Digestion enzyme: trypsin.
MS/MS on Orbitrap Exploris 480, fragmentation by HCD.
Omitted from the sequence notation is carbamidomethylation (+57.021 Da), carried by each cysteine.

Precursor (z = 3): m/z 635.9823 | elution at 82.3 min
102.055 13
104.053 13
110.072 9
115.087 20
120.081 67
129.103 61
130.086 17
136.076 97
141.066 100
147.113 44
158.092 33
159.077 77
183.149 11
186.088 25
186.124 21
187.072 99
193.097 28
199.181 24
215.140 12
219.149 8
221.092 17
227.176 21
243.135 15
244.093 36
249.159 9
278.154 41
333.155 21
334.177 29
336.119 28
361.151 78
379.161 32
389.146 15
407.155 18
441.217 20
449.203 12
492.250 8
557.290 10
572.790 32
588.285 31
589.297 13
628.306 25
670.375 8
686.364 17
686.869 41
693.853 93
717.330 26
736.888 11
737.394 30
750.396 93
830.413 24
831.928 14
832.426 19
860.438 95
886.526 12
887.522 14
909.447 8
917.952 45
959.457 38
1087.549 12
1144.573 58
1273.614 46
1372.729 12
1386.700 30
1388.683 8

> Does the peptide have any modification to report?
No, there is none to report.

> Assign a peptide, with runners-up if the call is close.
ADGYILEGKELEFYMK, probability 99%

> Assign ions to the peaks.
[(187.072, "b2"), (136.076, "immonium Y"), (860.438, "y14^2"), (750.396, "y12^2"), (693.853, "y11^2"), (159.077, "a2"), (120.081, "immonium F"), (129.103, "y1-H2O"), (1144.573, "y9"), (1273.614, "y10"), (917.952, "y15^2"), (147.113, "y1"), (278.154, "y2"), (959.457, "y7"), (244.093, "b3"), (379.161, "a4"), (572.790, "y9^2"), (588.285, "y4"), (1386.700, "y11"), (334.177, "int. GYI"), (193.097, "int. GY-CO"), (336.119, "int. DGY"), (717.330, "y5"), (628.306, "y10-H2O^2"), (830.413, "y6"), (199.181, "int. IL-CO"), (227.176, "int. IL"), (186.124, "int. GK"), (441.217, "y3"), (832.426, "y13^2 M+1"), (407.155, "b4"), (221.092, "int. GY"), (130.086, "y1-NH3"), (389.146, "b4-H2O"), (243.135, "int. LE"), (831.928, "y13^2"), (102.055, "immonium E"), (104.053, "immonium M"), (215.140, "int. LE-CO"), (1087.549, "y8"), (449.203, "int. DGYI")]

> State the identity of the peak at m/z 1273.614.
The identity of the m/z 1273.614 peak is y10: the last 10 residues (EGKELEFYMK), charge 1+.

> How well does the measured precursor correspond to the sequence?
We calculate m/z 635.9816, so the error is +1.1 ppm.

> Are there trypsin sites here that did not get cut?
1 missed, following K9.

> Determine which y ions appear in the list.
y1, y2, y3, y4, y5, y6, y7, y8, y9, y10, y11, y12, y13, y14 and y15.